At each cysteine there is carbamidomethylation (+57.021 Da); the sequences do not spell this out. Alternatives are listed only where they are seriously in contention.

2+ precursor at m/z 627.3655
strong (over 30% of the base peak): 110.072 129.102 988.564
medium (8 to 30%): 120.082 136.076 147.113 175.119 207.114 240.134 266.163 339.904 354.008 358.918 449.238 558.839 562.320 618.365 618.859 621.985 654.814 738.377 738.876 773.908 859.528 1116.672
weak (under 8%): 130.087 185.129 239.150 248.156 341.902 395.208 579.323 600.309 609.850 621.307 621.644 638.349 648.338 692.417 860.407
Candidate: HKEALIISNTK
How sure: confident
Theoretical neutral mass: 1252.7139 Da
Error: +2.0 ppm
Cleavages seen: 8 of 10
Neutral mass: 1252.716 Da
Interpreted peaks: [(129.102, "y1-18"), (110.072, "imm. H"), (988.564, "y9"), (147.113, "y1"), (266.163, "b2"), (558.839, "y10^2"), (859.528, "y8"), (449.238, "y4"), (1116.672, "y10"), (618.859, "precursor-17^2"), (562.320, "y5"), (618.365, "precursor-18^2"), (395.208, "b3"), (185.129, "int(AL)"), (579.323, "b5"), (248.156, "y2"), (130.087, "y1-17"), (692.417, "b6")]

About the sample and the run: This sample is of Homo sapiens origin. HLA class I complexes immunoaffinity purified from cells, peptides eluted; some samples SILAC labelled or SCX fractionated; LC-MS/MS on Q Exactive. Recorded for this sample: strain: HCC1143; material: cells; extract: HLA class I bound peptides (immunoprecipitation); method: Q Exactive. These are HCD spectra.